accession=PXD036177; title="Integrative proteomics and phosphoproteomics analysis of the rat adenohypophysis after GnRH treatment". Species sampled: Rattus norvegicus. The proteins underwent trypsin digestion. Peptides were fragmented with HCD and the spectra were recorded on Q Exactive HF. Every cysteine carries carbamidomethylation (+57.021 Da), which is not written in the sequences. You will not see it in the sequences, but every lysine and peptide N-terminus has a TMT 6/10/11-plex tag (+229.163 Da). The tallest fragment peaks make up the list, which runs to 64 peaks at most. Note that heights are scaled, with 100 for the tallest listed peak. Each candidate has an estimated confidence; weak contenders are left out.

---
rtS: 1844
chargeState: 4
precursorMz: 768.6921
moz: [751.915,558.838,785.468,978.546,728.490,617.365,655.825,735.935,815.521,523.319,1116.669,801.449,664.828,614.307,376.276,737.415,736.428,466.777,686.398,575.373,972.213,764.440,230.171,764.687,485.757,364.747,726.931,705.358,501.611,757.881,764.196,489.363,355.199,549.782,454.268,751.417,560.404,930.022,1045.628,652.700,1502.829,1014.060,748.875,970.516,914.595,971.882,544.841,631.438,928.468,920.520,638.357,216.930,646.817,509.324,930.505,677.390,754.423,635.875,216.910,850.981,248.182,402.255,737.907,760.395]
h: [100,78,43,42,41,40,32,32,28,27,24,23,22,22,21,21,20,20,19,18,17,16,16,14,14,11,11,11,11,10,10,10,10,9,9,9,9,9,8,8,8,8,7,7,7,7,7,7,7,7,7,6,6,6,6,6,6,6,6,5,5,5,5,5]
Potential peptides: {"SKEEIAPGTVVPGDGKEDAQK": "confident, 99%"}
Molecular formula: C123[13C]16H231N29[15N]4O43 | Intensity explained: 62% | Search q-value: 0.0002 | Source protein: Eukaryotic translation initiation factor 4E nuclear import factor 1 (Eif4enif1, A0A8I6A9M0) | Protein positions: 731-751 | Protein's organism: Rattus norvegicus | Residues the ladder does not order: S1-E3, P12-D14, G15-D18, A19-Q20
Annotated peaks:
* 751.915 = y10^2
* 558.838 = b6^2
* 785.468 = b11^2
* 978.546 = y15^2
* 617.365 = y7^2
* 735.935 = b10^2
* 523.319 = b5^2
* 1116.669 = b6
* 801.449 = y11^2
* 376.276 = y1
* 466.777 = b4^2
* 686.398 = b9^2
* 575.373 = y3
* 764.440 = parent-NH3^4
* 230.171 = intact tag
* 764.687 = parent-NH3^4 13C
* 726.931 = b10-H2O^2
* 501.611 = y10^3
* 764.196 = parent-H2O^4
* 355.199 = int(PGTV)
* 454.268 = int(PGTVV)
* 930.022 = y14^2
* 1045.628 = b5
* 652.700 = y15^3
* 1502.829 = y10
* 1014.060 = y16^2
* 677.390 = b9-H2O^2
* 635.875 = b8^2
* 850.981 = y12^2
* 402.255 = b3^2